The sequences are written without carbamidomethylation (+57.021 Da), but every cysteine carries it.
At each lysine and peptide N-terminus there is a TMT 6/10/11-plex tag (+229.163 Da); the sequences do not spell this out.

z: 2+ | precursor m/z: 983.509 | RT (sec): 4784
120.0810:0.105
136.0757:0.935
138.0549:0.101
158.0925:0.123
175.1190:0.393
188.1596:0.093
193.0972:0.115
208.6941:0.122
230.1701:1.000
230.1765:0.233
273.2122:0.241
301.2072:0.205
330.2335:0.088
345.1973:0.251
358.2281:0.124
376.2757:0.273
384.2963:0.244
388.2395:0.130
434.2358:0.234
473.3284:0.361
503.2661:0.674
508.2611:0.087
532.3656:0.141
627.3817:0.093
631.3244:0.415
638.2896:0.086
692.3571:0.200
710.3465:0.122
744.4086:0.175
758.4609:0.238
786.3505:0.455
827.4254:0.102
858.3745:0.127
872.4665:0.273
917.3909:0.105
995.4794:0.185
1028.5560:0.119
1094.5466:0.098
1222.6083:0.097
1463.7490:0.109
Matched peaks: 120.0810 -> F immonium, 158.0925 -> y1-17, 175.1190 -> y1, 230.1701 -> tag ion, 273.2122 -> a1, 301.2072 -> b1, 388.2395 -> b2, 434.2358 -> y4, 503.2661 -> b3, 631.3244 -> b4, 710.3465 -> y6, 744.4086 -> b5, 872.4665 -> b6, 995.4794 -> y9, 1028.5560 -> b8, 1094.5466 -> y10, 1222.6083 -> y11, 1463.7490 -> y13
Proposed peptide: ASDQLQVGVEFEASTR (prob. 99%)
Modified residues: only the fixed ones
Elemental formula: C81[13C]4H137N22[15N]O30
Share of listed intensity explained: 51%
Bond coverage: 11 of 15
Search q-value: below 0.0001

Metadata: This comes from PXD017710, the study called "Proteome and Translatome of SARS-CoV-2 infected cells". Source species: Homo sapiens. Conditions of this sample: run type: fraction series; material: cells; fraction: 2. The protease used was trypsin. How were the spectra acquired? On Q Exactive HF, using HCD.